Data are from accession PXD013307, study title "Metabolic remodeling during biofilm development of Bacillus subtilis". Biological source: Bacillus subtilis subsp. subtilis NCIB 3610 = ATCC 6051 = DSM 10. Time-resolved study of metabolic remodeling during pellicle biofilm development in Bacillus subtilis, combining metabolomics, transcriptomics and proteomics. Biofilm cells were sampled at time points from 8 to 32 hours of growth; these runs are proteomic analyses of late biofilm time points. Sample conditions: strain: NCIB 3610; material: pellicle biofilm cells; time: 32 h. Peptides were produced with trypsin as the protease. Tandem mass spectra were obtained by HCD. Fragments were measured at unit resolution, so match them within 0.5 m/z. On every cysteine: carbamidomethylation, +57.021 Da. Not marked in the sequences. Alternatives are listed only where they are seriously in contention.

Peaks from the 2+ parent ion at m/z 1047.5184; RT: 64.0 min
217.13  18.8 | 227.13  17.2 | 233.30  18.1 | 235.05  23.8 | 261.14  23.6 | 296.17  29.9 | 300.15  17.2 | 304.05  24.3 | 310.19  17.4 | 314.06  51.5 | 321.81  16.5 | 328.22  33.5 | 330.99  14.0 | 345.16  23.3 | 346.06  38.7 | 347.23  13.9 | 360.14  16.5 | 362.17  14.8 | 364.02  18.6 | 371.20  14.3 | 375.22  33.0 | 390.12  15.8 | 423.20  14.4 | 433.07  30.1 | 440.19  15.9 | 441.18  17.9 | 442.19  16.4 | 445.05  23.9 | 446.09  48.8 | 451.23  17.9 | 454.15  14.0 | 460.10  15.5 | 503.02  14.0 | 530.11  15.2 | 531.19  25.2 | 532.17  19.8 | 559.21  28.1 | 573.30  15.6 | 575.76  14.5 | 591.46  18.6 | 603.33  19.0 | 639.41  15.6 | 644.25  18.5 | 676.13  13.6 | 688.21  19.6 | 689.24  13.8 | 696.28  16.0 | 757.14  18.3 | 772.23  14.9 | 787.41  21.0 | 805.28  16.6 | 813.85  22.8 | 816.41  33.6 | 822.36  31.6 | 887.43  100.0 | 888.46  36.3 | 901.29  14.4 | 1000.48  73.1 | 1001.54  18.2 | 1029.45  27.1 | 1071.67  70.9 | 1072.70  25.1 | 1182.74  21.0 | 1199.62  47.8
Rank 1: ESFSPSEMQAIAQELASLR, 99%
Modified residues: none | Elemental formula: C89H144N24O32S | Intensity explained: 46% | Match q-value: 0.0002 | Protein match: UPF0435 protein YfkK (yfkK, O35019) | Taxon: Bacillus subtilis | Precursor neutral mass: 2093.022 Da
Explained peaks:
b2 217.13
b3-H2O 346.06
b3 364.02
y3 375.22
a4 423.20
b4-H2O 433.07
y4 446.09
b4 451.23
b5-H2O 530.11
y5 559.21
y6 688.21
y7 816.41
y15 2+ 822.36
y8 887.43
y8 iso1 888.46
y9 1000.48
y9 iso1 1001.54
y10 1071.67
y10 iso1 1072.70
y11 1199.62